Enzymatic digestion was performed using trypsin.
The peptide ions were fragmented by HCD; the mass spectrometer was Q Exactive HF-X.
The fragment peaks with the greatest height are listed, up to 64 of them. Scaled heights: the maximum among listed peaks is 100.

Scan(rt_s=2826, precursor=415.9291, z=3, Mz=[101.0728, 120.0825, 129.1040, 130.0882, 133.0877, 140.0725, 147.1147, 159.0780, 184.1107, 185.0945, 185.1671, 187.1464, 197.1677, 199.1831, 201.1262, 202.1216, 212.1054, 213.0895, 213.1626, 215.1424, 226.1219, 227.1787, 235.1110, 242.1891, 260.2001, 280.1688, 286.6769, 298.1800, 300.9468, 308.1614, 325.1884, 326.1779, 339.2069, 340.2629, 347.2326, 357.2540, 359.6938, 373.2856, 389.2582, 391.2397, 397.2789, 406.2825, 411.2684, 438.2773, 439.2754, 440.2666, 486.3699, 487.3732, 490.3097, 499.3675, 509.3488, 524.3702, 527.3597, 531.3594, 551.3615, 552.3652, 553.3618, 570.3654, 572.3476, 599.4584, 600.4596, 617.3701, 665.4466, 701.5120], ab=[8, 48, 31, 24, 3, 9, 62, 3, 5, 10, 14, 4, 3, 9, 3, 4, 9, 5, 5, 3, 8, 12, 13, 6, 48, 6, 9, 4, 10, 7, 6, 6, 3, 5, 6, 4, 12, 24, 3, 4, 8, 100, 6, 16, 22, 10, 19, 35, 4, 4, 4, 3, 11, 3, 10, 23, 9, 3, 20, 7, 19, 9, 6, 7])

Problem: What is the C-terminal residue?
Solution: K (lysine).

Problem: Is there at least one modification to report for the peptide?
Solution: No modifications to list.

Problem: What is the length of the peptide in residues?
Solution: The peptide is 11 residues long.

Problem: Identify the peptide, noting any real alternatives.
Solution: {"KIATLFPQISK": "highly likely, 95%"}

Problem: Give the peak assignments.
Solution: 147.1147 is y1, 120.0825 is imm. F, 129.1040 is y1-H2O, 130.0882 is y1-NH3, 572.3476 is y5, 527.3597 is b5, 286.6769 is y5++, 101.0728 is imm. Q, 242.1891 is b2, 347.2326 is y3, 509.3488 is b5-H2O, 499.3675 is a5, 339.2069 is internal PQI

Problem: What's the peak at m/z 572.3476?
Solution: What appears at m/z 572.3476 is y5, namely the last 5 residues (PQISK), charge 1+.